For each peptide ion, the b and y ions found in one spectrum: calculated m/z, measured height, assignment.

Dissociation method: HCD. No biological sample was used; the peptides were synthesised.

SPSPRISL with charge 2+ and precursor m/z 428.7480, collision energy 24
132.102	8	y1
185.092	54	b2
219.134	8	y2
272.124	14	b3
293.190	4	y5(2+)
319.685	3	b6(2+)
336.706	20	y6(2+)
363.201	7	b7(2+)
385.232	100	y7(2+)
488.319	3	y4
525.278	2	b5
585.372	65	y5
638.362	6	b6
672.404	95	y6
725.394	7	b7
769.457	7	y7

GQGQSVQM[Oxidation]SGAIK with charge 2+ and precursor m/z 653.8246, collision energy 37
147.113	31	y1
186.087	100	b2
243.109	30	b3
260.197	19	y2
331.234	7	y3
371.167	3	b4
375.694	3	y7(2+)
388.255	19	y4
425.229	3	y8(2+)
458.199	2	b5
475.287	35	y5
622.323	27	y6
750.381	36	y7
849.450	23	y8
936.482	41	y9
1064.541	3	y10
1121.562	17	y11

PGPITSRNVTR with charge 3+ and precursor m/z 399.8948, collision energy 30
155.081	12	b2
175.119	10	y1
276.167	1	y2
366.709	2	y6(2+)
417.233	17	y7(2+)
473.775	14	y8(2+)
489.278	2	y4
522.301	40	y9(2+)
550.812	100	y10(2+)

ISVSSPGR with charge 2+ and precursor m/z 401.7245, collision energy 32
175.119	10	y1
201.123	24	b2
329.193	16	y3
416.225	19	y4
503.257	83	y5
602.326	71	y6
689.358	100	y7

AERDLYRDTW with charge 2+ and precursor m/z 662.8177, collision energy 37
201.087	30	b2
205.097	43	y1
306.145	13	y2
357.188	20	b3
452.735	23	b7(2+)
472.215	54	b4
510.249	100	b8(2+)
560.773	17	b9(2+)
562.778	35	y8(2+)
577.273	15	y4
585.299	31	b5
627.299	4	y9(2+)
740.336	38	y5
748.362	35	b6
853.420	50	y6
968.447	48	y7

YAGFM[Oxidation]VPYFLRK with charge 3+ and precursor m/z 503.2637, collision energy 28
147.113	7	y1
235.108	27	b2
282.187	1	y4(2+)
292.129	4	b3
303.214	3	y2
412.245	21	y6(2+)
416.298	5	y3
439.198	3	b4
461.779	3	y7(2+)
535.297	17	y8(2+)
563.366	14	y4
586.233	9	b5
608.831	9	y9(2+)
637.342	95	y10(2+)
672.860	77	y11(2+)
685.301	6	b6
726.430	12	y5
782.354	2	b7
823.482	100	y6
922.551	12	y7
1069.586	3	y8

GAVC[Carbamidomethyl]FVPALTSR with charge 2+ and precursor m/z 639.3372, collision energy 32
129.066	1	b2
175.119	2	y1
228.134	8	b3
262.151	1	y2
322.690	2	y6(2+)
363.199	3	y3
388.165	3	b4
476.283	1	y4
525.774	1	y9(2+)
535.233	6	b5
547.320	2	y5
634.302	2	b6
644.373	100	y6
743.441	29	y7
890.509	36	y8
1050.540	25	y9

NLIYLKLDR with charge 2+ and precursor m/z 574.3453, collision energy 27
175.119	20	y1
228.134	100	b2
290.146	6	y2
322.708	1	y5(2+)
341.218	62	b3
403.230	15	y3
404.240	19	y6(2+)
460.782	76	y7(2+)
504.282	13	b4
517.324	19	y8(2+)
531.325	28	y4
617.366	3	b5
644.409	33	y5
807.472	97	y6
858.545	1	b7
920.556	49	y7
973.572	4	b8

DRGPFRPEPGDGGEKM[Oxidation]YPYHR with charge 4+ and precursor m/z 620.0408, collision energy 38
175.119	42	y1
272.135	6	b2
286.651	12	y4(2+)
312.178	10	y2
329.157	3	b3
365.193	7	b6(2+)
368.182	3	y5(2+)
413.720	2	b7(2+)
475.241	15	y3
478.241	18	b8(2+)
505.747	2	y7(2+)
555.278	26	b10(2+)
570.269	3	y8(2+)
572.294	100	y4
581.602	4	b16(3+)
612.791	58	b11(2+)
627.290	4	y10(2+)
641.302	9	b12(2+)
669.813	19	b13(2+)
729.379	3	b6
734.334	32	b14(2+)
735.357	40	y5
798.382	35	b15(2+)
882.393	6	y6

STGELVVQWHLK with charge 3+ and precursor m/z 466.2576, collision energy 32
147.113	12	y1
189.087	36	b2
260.197	16	y2
356.200	2	y5(2+)
375.151	7	b4
397.256	40	y3
405.735	11	y6(2+)
455.269	8	y7(2+)
488.235	7	b5
511.811	7	y8(2+)
569.288	4	b10(2+)
583.335	50	y4
587.304	3	b6
604.843	4	y10(2+)
711.394	48	y5
810.462	100	y6
909.531	40	y7
1022.615	13	y8

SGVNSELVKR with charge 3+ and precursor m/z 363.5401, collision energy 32
145.061	23	b2
175.119	100	y1
258.187	8	y4(2+)
303.214	28	y2
366.224	23	y6(2+)
402.282	44	y3
423.246	27	y7(2+)
515.366	64	y4
644.409	35	y5
731.441	48	y6
845.484	44	y7